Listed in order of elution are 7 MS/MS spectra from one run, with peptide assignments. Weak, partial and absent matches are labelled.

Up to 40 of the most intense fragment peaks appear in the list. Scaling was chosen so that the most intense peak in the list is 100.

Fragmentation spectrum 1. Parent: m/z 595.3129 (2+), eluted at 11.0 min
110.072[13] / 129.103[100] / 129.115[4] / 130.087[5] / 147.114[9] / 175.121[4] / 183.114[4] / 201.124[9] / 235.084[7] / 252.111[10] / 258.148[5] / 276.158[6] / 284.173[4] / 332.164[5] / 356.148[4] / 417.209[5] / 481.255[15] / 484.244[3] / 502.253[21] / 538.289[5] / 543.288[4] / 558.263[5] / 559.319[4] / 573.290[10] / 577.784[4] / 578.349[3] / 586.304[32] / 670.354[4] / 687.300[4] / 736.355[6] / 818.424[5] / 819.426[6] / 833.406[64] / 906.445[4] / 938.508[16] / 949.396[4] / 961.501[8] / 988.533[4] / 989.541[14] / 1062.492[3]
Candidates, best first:
- EVKPYAPEEK	confident
Modified residues: none | Theoretical neutral mass: 1188.6027 Da | Matched intensity: 73% | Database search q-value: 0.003
What each peak is:
110.072[13] none / 129.103[100] y1-H2O / 129.115[4] none / 130.087[5] y1-NH3 / 147.114[9] y1 / 175.121[4] none / 183.114[4] none / 201.124[9] a2 / 235.084[7] none / 252.111[10] none / 258.148[5] y2-H2O / 276.158[6] y2 / 284.173[4] none / 332.164[5] PYA internal / 356.148[4] PEE internal / 417.209[5] y7^2 / 481.255[15] y8^2 / 484.244[3] y4-H2O / 502.253[21] y4 / 538.289[5] none / 543.288[4] none / 558.263[5] PYAPE internal / 559.319[4] none / 573.290[10] y5 / 577.784[4] none / 578.349[3] none / 586.304[32] prec-H2O^2 / 670.354[4] b6-H2O / 687.300[4] PYAPEE internal / 736.355[6] y6 / 818.424[5] none / 819.426[6] none / 833.406[64] y7 / 906.445[4] none / 938.508[16] none / 949.396[4] none / 961.501[8] y8 / 988.533[4] none / 989.541[14] none / 1062.492[3] none

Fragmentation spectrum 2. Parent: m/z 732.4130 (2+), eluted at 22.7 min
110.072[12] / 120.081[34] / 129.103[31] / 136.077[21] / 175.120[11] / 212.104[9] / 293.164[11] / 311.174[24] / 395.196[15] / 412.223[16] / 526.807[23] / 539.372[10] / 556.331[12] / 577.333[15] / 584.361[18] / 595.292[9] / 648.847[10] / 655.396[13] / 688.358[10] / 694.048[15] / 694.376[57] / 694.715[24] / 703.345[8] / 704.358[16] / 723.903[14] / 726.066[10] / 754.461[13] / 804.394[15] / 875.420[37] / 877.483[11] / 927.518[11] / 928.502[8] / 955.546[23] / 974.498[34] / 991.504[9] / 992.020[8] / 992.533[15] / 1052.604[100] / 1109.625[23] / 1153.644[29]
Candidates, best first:
- NPVTPWGKPALGAR	probable
Modified residues: none | Theoretical neutral mass: 1462.8045 Da | Matched intensity: 39% | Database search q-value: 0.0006
What each peak is:
110.072[12] none / 120.081[34] none / 129.103[31] none / 136.077[21] none / 175.120[11] y1 / 212.104[9] b2 / 293.164[11] b3-H2O / 311.174[24] b3 / 395.196[15] b4-NH3 / 412.223[16] b4 / 526.807[23] y10^2 / 539.372[10] none / 556.331[12] none / 577.333[15] y11^2 / 584.361[18] y6 / 595.292[9] none / 648.847[10] none / 655.396[13] none / 688.358[10] none / 694.048[15] none / 694.376[57] none / 694.715[24] none / 703.345[8] none / 704.358[16] none / 723.903[14] prec-NH3^2 / 726.066[10] none / 754.461[13] none / 804.394[15] none / 875.420[37] none / 877.483[11] none / 927.518[11] none / 928.502[8] none / 955.546[23] y9 / 974.498[34] none / 991.504[9] none / 992.020[8] none / 992.533[15] none / 1052.604[100] y10 / 1109.625[23] none / 1153.644[29] y11

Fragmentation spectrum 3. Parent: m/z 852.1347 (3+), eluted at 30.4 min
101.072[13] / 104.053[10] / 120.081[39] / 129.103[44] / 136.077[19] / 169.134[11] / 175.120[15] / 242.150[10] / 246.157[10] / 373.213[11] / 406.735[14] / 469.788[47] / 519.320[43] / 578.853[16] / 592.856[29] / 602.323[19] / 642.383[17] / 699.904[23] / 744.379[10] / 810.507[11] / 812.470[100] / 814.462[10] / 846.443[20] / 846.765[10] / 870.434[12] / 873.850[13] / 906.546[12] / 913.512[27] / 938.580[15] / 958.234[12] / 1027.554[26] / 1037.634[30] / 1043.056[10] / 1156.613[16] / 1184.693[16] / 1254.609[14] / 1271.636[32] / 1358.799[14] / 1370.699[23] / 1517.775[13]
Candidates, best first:
- KVMRPVVQVFVDENTPIQEVAR	confident
Modified residues: none | Theoretical neutral mass: 2553.3737 Da | Matched intensity: 76% | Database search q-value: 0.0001
What each peak is:
101.072[13] imm(Q) / 104.053[10] imm(M) / 120.081[39] imm(F) / 129.103[44] none / 136.077[19] none / 169.134[11] none / 175.120[15] y1 / 242.150[10] IQ internal / 246.157[10] y2 / 373.213[11] none / 406.735[14] y7^2 / 469.788[47] b8^2 / 519.320[43] b9^2 / 578.853[16] none / 592.856[29] b10^2 / 602.323[19] y5 / 642.383[17] b11^2 / 699.904[23] b12^2 / 744.379[10] none / 810.507[11] b7 / 812.470[100] y7 / 814.462[10] none / 846.443[20] prec-NH3^3 / 846.765[10] none / 870.434[12] none / 873.850[13] none / 906.546[12] none / 913.512[27] y8 / 938.580[15] b8 / 958.234[12] none / 1027.554[26] y9 / 1037.634[30] b9 / 1043.056[10] none / 1156.613[16] y10 / 1184.693[16] b10 / 1254.609[14] y11-NH3 / 1271.636[32] y11 / 1358.799[14] none / 1370.699[23] y12 / 1517.775[13] y13

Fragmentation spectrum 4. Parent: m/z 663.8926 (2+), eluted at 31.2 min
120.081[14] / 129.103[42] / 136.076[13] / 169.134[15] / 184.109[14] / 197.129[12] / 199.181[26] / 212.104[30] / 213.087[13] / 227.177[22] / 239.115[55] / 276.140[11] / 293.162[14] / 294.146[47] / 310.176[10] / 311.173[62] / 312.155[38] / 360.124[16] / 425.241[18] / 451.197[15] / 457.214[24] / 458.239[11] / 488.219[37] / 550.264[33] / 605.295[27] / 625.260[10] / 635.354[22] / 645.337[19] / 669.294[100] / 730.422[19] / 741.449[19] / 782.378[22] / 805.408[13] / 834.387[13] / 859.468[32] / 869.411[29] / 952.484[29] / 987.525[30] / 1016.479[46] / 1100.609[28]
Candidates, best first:
- LLIQESLNQLR	possible
- LIIQESLNQLR	possible
What each peak is (top candidate):
120.081[14] none / 129.103[42] none / 136.076[13] none / 169.134[15] none / 184.109[14] none / 197.129[12] none / 199.181[26] a2 / 212.104[30] none / 213.087[13] none / 227.177[22] b2 / 239.115[55] none / 276.140[11] none / 293.162[14] none / 294.146[47] none / 310.176[10] none / 311.173[62] none / 312.155[38] none / 360.124[16] none / 425.241[18] none / 451.197[15] none / 457.214[24] none / 458.239[11] none / 488.219[37] none / 550.264[33] none / 605.295[27] none / 625.260[10] none / 635.354[22] none / 645.337[19] none / 669.294[100] none / 730.422[19] y6 / 741.449[19] none / 782.378[22] none / 805.408[13] none / 834.387[13] none / 859.468[32] y7 / 869.411[29] none / 952.484[29] none / 987.525[30] y8 / 1016.479[46] none / 1100.609[28] y9
Likely co-fragmented peptide: NPVFSLPDM[+15.9949]KY (2+, m/z 663.82): b2 212.104, y2 310.176, b3 311.173, y3 457.214, b4 458.239, y5 669.294, y6 782.378, y7 869.411, y8 1016.479

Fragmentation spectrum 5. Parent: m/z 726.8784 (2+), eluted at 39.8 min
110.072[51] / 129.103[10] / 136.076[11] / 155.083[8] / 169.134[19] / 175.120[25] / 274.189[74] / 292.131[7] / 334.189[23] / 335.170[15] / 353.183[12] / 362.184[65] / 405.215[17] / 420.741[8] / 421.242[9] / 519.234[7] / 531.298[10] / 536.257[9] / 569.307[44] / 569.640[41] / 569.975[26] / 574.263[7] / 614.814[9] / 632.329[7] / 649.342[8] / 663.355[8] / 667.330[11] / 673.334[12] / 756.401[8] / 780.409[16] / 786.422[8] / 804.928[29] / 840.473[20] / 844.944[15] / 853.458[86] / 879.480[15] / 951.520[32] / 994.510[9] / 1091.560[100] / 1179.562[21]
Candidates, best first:
- [-17.0265]-QIHPDVIFMDVR	probable
Modified residues: cyclisation to pyroglutamate on the N-terminus | Theoretical neutral mass: 1451.7231 Da | Matched intensity: 49% | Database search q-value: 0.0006
What each peak is:
110.072[51] imm(H) / 129.103[10] none / 136.076[11] none / 155.083[8] none / 169.134[19] none / 175.120[25] y1 / 274.189[74] y2 / 292.131[7] none / 334.189[23] a3 / 335.170[15] none / 353.183[12] none / 362.184[65] b3 / 405.215[17] none / 420.741[8] none / 421.242[9] none / 519.234[7] none / 531.298[10] none / 536.257[9] none / 569.307[44] none / 569.640[41] none / 569.975[26] none / 574.263[7] b5 / 614.814[9] y10^2 / 632.329[7] none / 649.342[8] none / 663.355[8] none / 667.330[11] y5 / 673.334[12] b6 / 756.401[8] none / 780.409[16] y6 / 786.422[8] b7 / 804.928[29] none / 840.473[20] none / 844.944[15] none / 853.458[86] none / 879.480[15] y7 / 951.520[32] none / 994.510[9] y8 / 1091.560[100] y9 / 1179.562[21] b10

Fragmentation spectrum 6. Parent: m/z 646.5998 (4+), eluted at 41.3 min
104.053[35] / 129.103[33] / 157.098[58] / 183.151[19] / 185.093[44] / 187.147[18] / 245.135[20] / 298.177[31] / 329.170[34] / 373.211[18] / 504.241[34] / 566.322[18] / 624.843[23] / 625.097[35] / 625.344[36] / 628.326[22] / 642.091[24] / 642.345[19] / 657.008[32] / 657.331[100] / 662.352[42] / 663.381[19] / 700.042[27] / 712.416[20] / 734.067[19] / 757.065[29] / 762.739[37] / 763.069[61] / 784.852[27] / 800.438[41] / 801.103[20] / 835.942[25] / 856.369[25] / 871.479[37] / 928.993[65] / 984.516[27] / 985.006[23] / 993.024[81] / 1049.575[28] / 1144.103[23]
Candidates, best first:
- SPLSTLQDAEVERVLAELKGGNEK	probable
Modified residues: none | Theoretical neutral mass: 2582.3552 Da | Matched intensity: 60% | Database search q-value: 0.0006
What each peak is:
104.053[35] none / 129.103[33] y1-H2O / 157.098[58] a2 / 183.151[19] none / 185.093[44] b2 / 187.147[18] none / 245.135[20] none / 298.177[31] b3 / 329.170[34] none / 373.211[18] y7^2 / 504.241[34] y5 / 566.322[18] none / 624.843[23] y23^4 / 625.097[35] y23^4 iso1 / 625.344[36] y23^4 iso2 / 628.326[22] none / 642.091[24] prec-H2O^4 / 642.345[19] prec-NH3^4 / 657.008[32] none / 657.331[100] none / 662.352[42] y18^3 / 663.381[19] none / 700.042[27] y19^3 / 712.416[20] none / 734.067[19] none / 757.065[29] none / 762.739[37] y21^3 / 763.069[61] y21^3 iso1 / 784.852[27] none / 800.438[41] y22^3 / 801.103[20] none / 835.942[25] none / 856.369[25] none / 871.479[37] y16^2 / 928.993[65] y17^2 / 984.516[27] y18-NH3^2 / 985.006[23] none / 993.024[81] y18^2 / 1049.575[28] y19^2 / 1144.103[23] none

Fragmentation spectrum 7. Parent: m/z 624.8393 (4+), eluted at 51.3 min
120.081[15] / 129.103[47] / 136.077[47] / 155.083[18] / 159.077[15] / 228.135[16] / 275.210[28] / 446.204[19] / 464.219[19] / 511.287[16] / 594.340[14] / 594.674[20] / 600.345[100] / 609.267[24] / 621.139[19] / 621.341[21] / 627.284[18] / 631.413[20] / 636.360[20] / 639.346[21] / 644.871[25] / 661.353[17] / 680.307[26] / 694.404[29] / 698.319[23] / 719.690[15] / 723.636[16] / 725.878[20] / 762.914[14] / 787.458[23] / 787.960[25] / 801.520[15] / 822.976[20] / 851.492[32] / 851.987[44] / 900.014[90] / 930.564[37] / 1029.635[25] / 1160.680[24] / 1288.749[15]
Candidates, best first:
- TGSAFYAPGASVVQMVEAVLKDKK	confident
Modified residues: none | Theoretical neutral mass: 2495.3094 Da | Matched intensity: 83% | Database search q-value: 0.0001
What each peak is:
120.081[15] imm(F) / 129.103[47] y1-H2O / 136.077[47] imm(Y) / 155.083[18] PG internal / 159.077[15] b2 / 228.135[16] VQ internal / 275.210[28] y2 / 446.204[19] b5-H2O / 464.219[19] b5 / 511.287[16] PGASVV internal / 594.340[14] none / 594.674[20] none / 600.345[100] y17^3 / 609.267[24] b6-H2O / 621.139[19] none / 621.341[21] none / 627.284[18] b6 / 631.413[20] y5 / 636.360[20] y11-NH3^2 / 639.346[21] none / 644.871[25] y11^2 / 661.353[17] none / 680.307[26] b7-H2O / 694.404[29] y12^2 / 698.319[23] b7 / 719.690[15] none / 723.636[16] none / 725.878[20] none / 762.914[14] none / 787.458[23] y14^2 / 787.960[25] y14^2 iso1 / 801.520[15] y7 / 822.976[20] y15^2 / 851.492[32] y16^2 / 851.987[44] y16^2 iso1 / 900.014[90] y17^2 / 930.564[37] y8 / 1029.635[25] y9 / 1160.680[24] y10 / 1288.749[15] y11

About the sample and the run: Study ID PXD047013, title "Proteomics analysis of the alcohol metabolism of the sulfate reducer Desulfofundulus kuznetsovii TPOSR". The sample was prepared from Desulfofundulus sp. TPOSR. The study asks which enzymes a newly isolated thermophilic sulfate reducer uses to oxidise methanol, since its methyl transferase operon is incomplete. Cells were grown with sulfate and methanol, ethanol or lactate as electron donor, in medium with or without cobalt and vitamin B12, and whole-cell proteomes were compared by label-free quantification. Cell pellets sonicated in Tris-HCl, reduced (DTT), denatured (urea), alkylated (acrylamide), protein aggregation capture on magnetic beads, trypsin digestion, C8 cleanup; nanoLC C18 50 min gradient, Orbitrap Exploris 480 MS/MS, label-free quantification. Experimental condition: strain: TPOSR (DSM 110707); genome: GCF_011393055.1; material: cells; treatment: lactate (20 mM) as electron donor; time: mid-exponential phase. Digestion enzyme: trypsin. Run on Orbitrap Exploris 480, fragmented with HCD.